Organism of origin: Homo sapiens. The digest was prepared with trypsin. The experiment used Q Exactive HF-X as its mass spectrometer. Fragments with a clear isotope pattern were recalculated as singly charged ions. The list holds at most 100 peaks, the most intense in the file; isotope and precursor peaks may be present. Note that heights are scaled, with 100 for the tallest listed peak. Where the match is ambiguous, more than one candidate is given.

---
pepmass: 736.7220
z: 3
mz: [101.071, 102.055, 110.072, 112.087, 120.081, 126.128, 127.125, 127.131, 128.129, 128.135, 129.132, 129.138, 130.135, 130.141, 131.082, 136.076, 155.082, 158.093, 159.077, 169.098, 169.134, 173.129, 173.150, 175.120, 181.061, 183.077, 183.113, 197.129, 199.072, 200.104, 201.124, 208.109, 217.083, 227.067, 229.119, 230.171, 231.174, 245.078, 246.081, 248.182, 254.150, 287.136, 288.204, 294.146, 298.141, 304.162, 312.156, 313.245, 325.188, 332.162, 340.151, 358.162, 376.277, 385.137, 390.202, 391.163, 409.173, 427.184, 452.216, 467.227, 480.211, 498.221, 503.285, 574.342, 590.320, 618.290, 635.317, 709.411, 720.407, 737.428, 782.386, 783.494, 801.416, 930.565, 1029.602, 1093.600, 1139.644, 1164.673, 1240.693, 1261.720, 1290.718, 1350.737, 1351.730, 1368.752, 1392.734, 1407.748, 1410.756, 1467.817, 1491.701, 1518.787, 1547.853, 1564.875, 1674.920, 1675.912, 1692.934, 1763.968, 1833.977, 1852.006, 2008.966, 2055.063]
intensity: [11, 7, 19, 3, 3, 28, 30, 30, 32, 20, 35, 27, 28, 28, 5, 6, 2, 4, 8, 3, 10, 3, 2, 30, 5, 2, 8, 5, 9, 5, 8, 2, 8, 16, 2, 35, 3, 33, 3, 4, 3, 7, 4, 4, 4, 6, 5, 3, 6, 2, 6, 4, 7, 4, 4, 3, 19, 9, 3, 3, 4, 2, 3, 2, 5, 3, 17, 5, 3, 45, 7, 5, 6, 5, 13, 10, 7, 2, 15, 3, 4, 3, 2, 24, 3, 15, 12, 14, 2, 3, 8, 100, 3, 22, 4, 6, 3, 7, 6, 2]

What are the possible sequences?
EDLSAQPVQTK(tmt)FPAYER 0.99

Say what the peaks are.
101.07 [Q immonium], 102.06 [a1], 112.09 [R-NH3 immonium], 120.08 [F immonium], 126.13 [reporter ion], 127.13 [reporter ion], 127.13 [reporter ion], 128.13 [reporter ion], 128.14 [reporter ion], 129.13 [reporter ion], 129.14 [reporter ion], 130.14 [reporter ion], 130.14 [reporter ion], 131.08 [SA-CO internal], 136.08 [Y immonium], 158.09 [y1-NH3], 159.08 [SA internal], 169.10 [PA internal], 169.13 [PV-CO internal], 173.13 [LS-CO internal], 175.12 [y1], 183.11 [LS-H2O internal], 197.13 [PV internal], 200.10 [AQ internal], 201.12 [LS internal], 217.08 [a2], 227.07 [b2-H2O], 229.12 [DL internal], 230.17 [intact tag], 231.17 [intact tag 13C], 245.08 [b2], 246.08 [b2 13C], 287.14 [y2-NH3], 304.16 [y2], 325.19 [QPV internal], 332.16 [PAY internal], 340.15 [b3-H2O], 358.16 [b3], 427.18 [b4-H2O], 467.23 [y3], 498.22 [b5-H2O], 618.29 [y5-NH3], 635.32 [y5], 782.39 [y6], 783.49 [PVQTK(tmt) internal], 930.57 [PVQTK(tmt)F internal], 1139.64 [y7], 1240.69 [y8], 1350.74 [y9-H2O], 1351.73 [y9-H2O 13C], 1368.75 [y9], 1467.82 [y10], 1547.85 [y11-NH3], 1564.88 [y11], 1674.92 [y12-H2O], 1675.91 [y12-NH3], 1692.93 [y12], 1763.97 [y13], 1833.98 [y14-NH3]

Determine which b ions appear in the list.
b2 and b3.

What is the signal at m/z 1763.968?
Peak m/z 1763.968 -> y13: the last 13 residues (AQPVQTKFPAYER), charge 1+.